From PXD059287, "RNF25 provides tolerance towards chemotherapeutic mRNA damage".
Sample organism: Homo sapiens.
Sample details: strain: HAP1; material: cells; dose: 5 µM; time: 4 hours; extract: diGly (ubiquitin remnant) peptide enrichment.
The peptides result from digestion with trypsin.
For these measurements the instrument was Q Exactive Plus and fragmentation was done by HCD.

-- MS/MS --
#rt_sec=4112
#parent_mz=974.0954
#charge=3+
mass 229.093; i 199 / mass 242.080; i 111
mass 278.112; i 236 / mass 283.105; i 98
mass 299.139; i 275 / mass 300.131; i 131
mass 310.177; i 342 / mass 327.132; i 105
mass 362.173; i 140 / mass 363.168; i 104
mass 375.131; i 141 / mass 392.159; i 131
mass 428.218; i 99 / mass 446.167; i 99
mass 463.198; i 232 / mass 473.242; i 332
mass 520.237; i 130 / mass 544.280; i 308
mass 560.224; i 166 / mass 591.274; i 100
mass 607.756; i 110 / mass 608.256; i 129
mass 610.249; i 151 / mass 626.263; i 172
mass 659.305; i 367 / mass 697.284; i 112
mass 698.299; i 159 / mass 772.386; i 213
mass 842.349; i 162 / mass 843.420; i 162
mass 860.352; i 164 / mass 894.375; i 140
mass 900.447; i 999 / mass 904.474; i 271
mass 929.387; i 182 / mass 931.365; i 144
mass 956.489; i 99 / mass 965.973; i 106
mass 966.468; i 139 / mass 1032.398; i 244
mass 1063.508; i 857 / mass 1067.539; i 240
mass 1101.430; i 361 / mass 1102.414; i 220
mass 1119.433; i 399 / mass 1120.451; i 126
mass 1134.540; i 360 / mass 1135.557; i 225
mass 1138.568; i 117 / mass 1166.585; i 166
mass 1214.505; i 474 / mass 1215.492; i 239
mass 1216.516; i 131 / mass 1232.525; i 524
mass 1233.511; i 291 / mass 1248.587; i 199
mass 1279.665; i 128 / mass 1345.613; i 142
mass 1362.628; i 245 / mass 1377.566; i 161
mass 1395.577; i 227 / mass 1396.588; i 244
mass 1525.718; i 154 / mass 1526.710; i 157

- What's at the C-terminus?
  K, lysine.

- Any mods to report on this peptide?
  Yes, this peptide carries oxidation on M5.

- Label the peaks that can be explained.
  310.177 y2 | 473.242 y3 | 544.280 y4 | 659.305 y5 | 772.386 y6 | 843.420 y7 | 900.447 y8 | 1063.508 y9 | 1134.540 y10 | 1248.587 y11 | 1362.628 y12 | 1525.718 y13 | 362.173 b3 | 610.249 b5 | 697.284 b6 | 860.352 b7 | 1032.398 b9 | 1119.433 b10 | 1232.525 b11 | 1395.577 b12 | 1345.613 y12-NH3 | 842.349 b7-H2O | 1101.430 b10-H2O | 1214.505 b11-H2O | 1377.566 b12-H2O | 229.093 NN internal | 278.112 YN internal | 299.139 YY-CO internal | 300.131 NNA internal | 327.132 YY internal | 363.168 AYGA internal | 392.159 YNN internal | 463.198 YNNA internal | 1396.588 b12+i | 1526.710 y13+i

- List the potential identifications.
  1. TPYTM(ox)SYGDSLYYNNAYGALDAYYK	high, 95%

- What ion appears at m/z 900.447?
  Identity of m/z 900.447: y8 - the last 8 residues (GALDAYYK), charge 1+.